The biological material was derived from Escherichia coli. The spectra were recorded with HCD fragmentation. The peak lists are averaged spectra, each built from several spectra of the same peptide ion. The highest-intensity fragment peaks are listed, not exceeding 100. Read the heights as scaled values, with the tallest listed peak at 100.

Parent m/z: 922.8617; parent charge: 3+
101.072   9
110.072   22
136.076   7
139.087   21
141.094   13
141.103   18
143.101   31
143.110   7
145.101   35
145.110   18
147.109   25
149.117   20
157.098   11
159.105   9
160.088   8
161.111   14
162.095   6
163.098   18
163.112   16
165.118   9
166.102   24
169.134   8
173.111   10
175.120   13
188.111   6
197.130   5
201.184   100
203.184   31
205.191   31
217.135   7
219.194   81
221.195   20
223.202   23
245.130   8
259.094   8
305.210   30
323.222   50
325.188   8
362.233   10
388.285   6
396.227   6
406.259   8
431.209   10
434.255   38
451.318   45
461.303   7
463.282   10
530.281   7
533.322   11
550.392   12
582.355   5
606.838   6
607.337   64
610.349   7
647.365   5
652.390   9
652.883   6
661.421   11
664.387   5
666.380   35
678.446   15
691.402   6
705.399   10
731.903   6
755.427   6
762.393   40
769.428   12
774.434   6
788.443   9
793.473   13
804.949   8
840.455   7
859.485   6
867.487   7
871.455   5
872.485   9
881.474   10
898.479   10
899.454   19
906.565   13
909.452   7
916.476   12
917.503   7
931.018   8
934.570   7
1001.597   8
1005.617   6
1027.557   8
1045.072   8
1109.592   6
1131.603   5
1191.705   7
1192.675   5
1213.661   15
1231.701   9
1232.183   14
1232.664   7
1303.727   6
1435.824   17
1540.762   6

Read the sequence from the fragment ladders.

Precursor m/z = 922.8617, charge = 3+, neutral mass = 2765.563 Da.

Stepping through the y ions from the C-terminus, beginning from water plus a proton (19.018):
y1 451.318: +432.300 = K(+304.21)
y2 550.392: +99.074 = V
y3 678.446: +128.054 = Q
y4 793.473: +115.027 = D
y5 906.565: +113.092 = L/I
y6 1005.617: +99.052 = V
y7 1191.705: +186.088 = W
y9 1435.824: +244.119 = a gap, perhaps F + P, or L/I + M
From the last y ion up to MH+: 1330.75 = a gap, not read here

The b ions, taken from the N-terminus, build up from a proton (1.007):
b1 434.255: +433.248 = E with the terminal +304.21
b2 533.322: +99.067 = V
b3 647.365: +114.043 = N
b4 762.393: +115.028 = D
b5 899.454: +137.061 = H

Given the precursor mass, the b ion at 899.454 and the y ion at 1435.824 break bonds that are 432.30 apart: K(+304.21)

That gives (+304.21)-EVNDHK(+304.21)<244.119>WVLDQVK(+304.21); these steps do not settle the rest. Read L as L or I.

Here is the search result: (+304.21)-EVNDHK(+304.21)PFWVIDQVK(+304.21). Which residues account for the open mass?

244.119: PF, 244.121 by calculation
Its calculated mass is 2765.563 Da, and the precursor gives 2765.563.

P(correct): 0.99
Fragment matches: 101.072: imm(Q), 110.072: imm(H), 305.210: intact tag, 406.259: a1, 431.209: internal-PFW, 434.255: b1, 451.318: y1, 530.281: internal-PFWV, 533.322: b2, 550.392: y2, 647.365: b3, 661.421: y3-NH3, 666.380: b6++, 678.446: y3, 762.393: b4, 788.443: b8++, 793.473: y4, 871.455: a5, 872.485: b9-H2O++, 881.474: b9++, 899.454: b5, 906.565: y5, 931.018: b10++, 934.570: y10++, 1005.617: y6, 1045.072: b12++, 1191.705: y7, 1435.824: y9